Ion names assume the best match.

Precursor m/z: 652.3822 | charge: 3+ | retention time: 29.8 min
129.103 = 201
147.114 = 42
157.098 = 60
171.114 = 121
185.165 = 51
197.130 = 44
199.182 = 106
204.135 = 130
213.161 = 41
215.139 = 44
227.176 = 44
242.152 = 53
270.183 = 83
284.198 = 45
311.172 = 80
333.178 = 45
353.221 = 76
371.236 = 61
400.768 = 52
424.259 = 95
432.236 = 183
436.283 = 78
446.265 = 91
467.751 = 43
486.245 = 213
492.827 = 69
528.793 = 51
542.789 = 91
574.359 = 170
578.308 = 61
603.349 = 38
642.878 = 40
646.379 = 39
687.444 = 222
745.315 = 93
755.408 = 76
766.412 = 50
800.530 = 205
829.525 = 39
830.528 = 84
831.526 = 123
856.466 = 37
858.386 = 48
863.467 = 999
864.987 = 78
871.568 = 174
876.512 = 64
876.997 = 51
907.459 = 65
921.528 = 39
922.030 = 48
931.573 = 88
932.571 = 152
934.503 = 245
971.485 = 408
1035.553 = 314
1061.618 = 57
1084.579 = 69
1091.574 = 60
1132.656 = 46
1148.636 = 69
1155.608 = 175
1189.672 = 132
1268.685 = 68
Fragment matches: y1 +K = 147.114; y2 +G = 204.135; y3 +E = 333.178; y4 +I = 446.265; y5 +K = 574.359; y6 +L = 687.444; y7 +L = 800.530; y7^2+ = 400.768; y8 +A = 871.568; y8^2+ = 436.283; y9^2+ +L = 492.827; y16^2+ = 864.987; y17^2+ +I = 921.528; b2 +II = 227.176; b3 +G = 284.198; b7 = 755.408; b8 +T = 856.466; b9 +D = 971.485; b9^2+ = 486.245; b10 +L = 1084.579; b10^2+ = 542.789; b11 +A = 1155.608; b11^2+ = 578.308; b12 +L = 1268.685; b16^2+ = 876.512; y1-18 = 129.103; a2 = 199.182; p-18^3+ = 646.379; internal-IG = 171.114; y17^2+ isotope = 922.030
Potential peptides:
  IIGRDAETDLALLKIEGK (prob. 99%)
Mods: none; Chemical formula: C86H151N23O28; Error: +7.6 ppm; Matched intensity: 46%; Backbone bonds with an ion: 14 of 17; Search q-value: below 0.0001; Protein: Probable periplasmic serine endoprotease DegP-like (C3Y92_07075, A0A4P6HKI1); Measured neutral mass: 1954.125 Da
Looks chimeric with: GVLTAPYVESIR, charge 2, m/z 652.87; its peaks: b2 = 157.098; b3 = 270.183; y5 = 603.349; y6 = 766.412; y7 = 863.467; y8 = 934.503; y9 = 1035.553; y10 = 1148.636

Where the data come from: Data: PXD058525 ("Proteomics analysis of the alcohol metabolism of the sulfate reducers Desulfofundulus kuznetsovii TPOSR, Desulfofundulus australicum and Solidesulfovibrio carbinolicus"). Experimental condition: material: cells; genotype: wild type; treatment: electron donor: methanol; dose: 20 mM; medium: sulfate basal medium with cobalt and vitamin B12; time: mid-exponential phase. Protein cleavage by trypsin. Spectra from Orbitrap Exploris 480, fragmentation method HCD.